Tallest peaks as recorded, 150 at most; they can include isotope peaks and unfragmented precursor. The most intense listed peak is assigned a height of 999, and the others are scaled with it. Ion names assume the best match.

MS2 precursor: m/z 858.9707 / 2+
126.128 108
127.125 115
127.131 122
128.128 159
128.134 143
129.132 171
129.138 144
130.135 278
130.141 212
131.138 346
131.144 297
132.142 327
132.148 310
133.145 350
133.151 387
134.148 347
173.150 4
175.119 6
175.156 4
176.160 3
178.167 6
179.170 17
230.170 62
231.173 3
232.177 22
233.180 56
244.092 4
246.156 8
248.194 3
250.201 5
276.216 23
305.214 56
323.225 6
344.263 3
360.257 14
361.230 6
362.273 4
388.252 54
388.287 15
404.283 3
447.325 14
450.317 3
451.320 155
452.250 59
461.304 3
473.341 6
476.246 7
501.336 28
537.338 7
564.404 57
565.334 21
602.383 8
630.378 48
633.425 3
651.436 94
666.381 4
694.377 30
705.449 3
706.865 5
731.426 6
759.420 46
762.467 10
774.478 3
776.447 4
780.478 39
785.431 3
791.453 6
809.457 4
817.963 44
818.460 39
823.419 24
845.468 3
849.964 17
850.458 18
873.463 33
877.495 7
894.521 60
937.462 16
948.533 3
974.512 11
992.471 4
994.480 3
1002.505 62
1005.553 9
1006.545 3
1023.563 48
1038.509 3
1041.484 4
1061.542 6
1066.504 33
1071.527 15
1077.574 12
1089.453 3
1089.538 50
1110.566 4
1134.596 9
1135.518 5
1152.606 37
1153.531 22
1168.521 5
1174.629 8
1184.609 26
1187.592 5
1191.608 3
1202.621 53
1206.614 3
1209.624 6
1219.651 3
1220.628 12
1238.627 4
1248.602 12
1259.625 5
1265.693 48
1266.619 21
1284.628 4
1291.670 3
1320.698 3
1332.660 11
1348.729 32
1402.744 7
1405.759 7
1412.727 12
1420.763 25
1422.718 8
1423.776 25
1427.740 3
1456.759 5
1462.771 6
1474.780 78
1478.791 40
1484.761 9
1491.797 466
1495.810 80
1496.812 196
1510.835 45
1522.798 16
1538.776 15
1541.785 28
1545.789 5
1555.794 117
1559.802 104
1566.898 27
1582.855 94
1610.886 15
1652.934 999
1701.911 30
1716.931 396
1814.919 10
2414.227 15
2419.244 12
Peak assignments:
| m/z | ion |
|---|---|
| 451.320 | y1 +K[TMTpro] |
| 564.404 | y2 +L |
| 651.436 | y3 +S |
| 780.478 | y4 +E |
| 894.521 | y5 +N |
| 1023.563 | y6 +E |
| 1152.606 | y7 +E |
| 1265.693 | y8 +L |
| 452.250 | b1 +[TMTpro]-M[Oxidation] |
| 565.334 | b2 +L |
| 694.377 | b3 +E |
| 823.419 | b4 +E |
| 937.462 | b5 +N |
| 1066.504 | b6 +E |
| 1153.531 | b7 +S |
| 1266.619 | b8 +L |
| 633.425 | y3-H2O |
| 762.467 | y4-H2O |
| 877.495 | y5-NH3 |
| 1005.553 | y6-H2O |
| 1134.596 | y7-H2O |
| 501.336 | b2-CH4SO |
| 630.378 | b3-CH4SO |
| 759.420 | b4-CH4SO |
| 873.463 | b5-CH4SO |
| 1002.505 | b6-CH4SO |
| 1089.538 | b7-CH4SO |
| 1135.518 | b7-H2O |
| 1202.621 | b8-CH4SO |
| 1248.602 | b8-H2O |
| 537.338 | a2 |
| 666.381 | a3 |
| 1038.509 | a6 |
| 1238.627 | a8 |
| 849.964 | precursor-H2O^2 |
| 1716.931 | precursor |
| 305.214 | cleaved tag |
| 126.128 | reporter |
| 127.125 | reporter |
| 127.131 | reporter |
| 128.128 | reporter |
| 128.134 | reporter |
| 129.132 | reporter |
| 129.138 | reporter |
| 130.135 | reporter |
| 130.141 | reporter |
| 131.138 | reporter |
| 131.144 | reporter |
| 132.142 | reporter |
| 132.148 | reporter |
| 133.145 | reporter |
| 133.151 | reporter |
| 134.148 | reporter |
| 850.458 | precursor-H2O^2+i |
Best hit: [TMTpro]-M[Oxidation]LEENESLK[TMTpro]
Reliability: 0.99
Modifications: a TMTpro tag on the N-terminus, oxidation on M1 and a TMTpro tag on K9; Chemical formula: C61[13C]14H127N13[15N]4O25S; Explained intensity: 63%; Species: Python bivittatus; Precursor neutral mass: 1715.927 Da; Order taken from the database: none

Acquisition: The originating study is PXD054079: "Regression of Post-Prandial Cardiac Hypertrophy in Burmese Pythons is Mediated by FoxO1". The sample was sourced from Python bivittatus. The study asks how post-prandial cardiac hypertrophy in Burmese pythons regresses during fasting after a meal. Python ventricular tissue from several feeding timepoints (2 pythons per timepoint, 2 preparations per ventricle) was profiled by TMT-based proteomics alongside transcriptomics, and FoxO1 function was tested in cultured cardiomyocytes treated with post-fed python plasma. Recorded for this sample: material: heart ventricle tissue; mixed: pooled feeding timepoints (TMT multiplex). Peptides were generated by digestion with trypsin. Instrument = Q Exactive HF-X. Processing: isotope clusters collapsed and converted to charge 1; other peaks left as measured.